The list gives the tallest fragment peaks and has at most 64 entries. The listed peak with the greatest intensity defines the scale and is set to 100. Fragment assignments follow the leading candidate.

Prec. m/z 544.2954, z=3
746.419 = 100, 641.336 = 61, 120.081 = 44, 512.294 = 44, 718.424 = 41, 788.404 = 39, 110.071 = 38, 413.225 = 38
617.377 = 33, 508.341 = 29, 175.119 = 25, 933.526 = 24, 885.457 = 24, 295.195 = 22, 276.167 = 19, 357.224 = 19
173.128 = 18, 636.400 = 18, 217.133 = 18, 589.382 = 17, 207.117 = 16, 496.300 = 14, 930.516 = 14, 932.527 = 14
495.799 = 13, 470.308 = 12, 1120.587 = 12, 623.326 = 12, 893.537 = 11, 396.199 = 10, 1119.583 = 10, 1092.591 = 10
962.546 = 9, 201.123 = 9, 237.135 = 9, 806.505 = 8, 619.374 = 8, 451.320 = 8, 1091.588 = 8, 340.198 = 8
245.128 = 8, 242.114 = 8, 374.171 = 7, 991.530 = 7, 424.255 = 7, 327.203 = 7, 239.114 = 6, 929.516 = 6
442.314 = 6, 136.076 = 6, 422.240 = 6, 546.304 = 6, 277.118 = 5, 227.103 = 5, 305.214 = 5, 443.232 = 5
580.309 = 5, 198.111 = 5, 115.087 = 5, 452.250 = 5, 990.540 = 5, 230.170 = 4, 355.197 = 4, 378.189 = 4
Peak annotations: 175.119 = y1, 276.167 = y2, 413.225 = y3, 207.117 = y3^2, 512.294 = y4, 641.336 = y5, 788.404 = y6, 885.457 = y7, 443.232 = y7^2, 201.123 = b2, 357.224 = b3, 470.308 = b4, 617.377 = b5, 746.419 = b6, 422.240 = b7^2, 990.540 = b8, 1119.583 = b9, 396.199 = y3-17, 198.111 = y3-18^2, 623.326 = y5-18, 340.198 = b3-17, 173.128 = a2, 442.314 = a4, 589.382 = a5, 718.424 = a6, 962.546 = a8, 1091.588 = a9, 217.133 = internal-PF-28, 227.103 = internal-EP, 237.135 = internal-VH, 239.114 = internal-HT, 245.128 = internal-PF, 277.118 = internal-FE, 374.171 = internal-FEP, 546.304 = internal-RLFE, 110.071 = H immonium, 120.081 = F immonium, 1092.591 = a9 M+1, 1120.587 = b9 M+1
Candidate: SLRLFEPFEVHTR, high
PTMs: none; Elemental formula: C75H115N21O20; Calculated monoisotopic mass: 1629.8627 Da; Intensity explained: 75%; Backbone bonds with an ion: 11 of 12; Organism: Mus musculus; Stretches of unproven order: S1-L2

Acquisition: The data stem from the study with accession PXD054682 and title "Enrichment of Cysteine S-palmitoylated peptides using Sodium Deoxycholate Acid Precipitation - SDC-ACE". Organisms in this study: Acyrthosiphon pisum and Mus musculus. Experimental condition: material: tissue membrane protein fraction (pooled TMT mix of six tissues); tmt channels: kidney, heart, brain, liver, brown adipose tissue, white adipose tissue (2 replicates each), tissue mixture; extract: SDC-ACE enriched de-palmitoylated peptides; method: TMTpro labelling, high pH RP fractionation, Orbitrap Exploris 480, HCD; fraction: high pH fraction 04. The protease here was trypsin. Fragmentation by HCD.